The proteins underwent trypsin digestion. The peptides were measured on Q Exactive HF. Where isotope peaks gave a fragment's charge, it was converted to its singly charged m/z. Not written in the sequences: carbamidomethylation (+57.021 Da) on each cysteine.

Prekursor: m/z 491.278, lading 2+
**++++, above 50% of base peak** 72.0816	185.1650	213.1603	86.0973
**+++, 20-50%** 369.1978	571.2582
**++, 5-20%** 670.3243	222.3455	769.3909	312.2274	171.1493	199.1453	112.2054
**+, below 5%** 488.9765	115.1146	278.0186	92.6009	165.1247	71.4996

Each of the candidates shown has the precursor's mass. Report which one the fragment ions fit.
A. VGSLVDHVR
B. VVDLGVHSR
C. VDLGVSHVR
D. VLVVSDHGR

Answer: D

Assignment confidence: 99%
Annotated peaks: immonium V 72.08, immonium L/I 86.10, int. VV-CO 171.15, a2 185.17, int. VV 199.15, b2 213.16, b3 312.23, y3 369.20, y5 571.26, y6 670.32, y7 769.39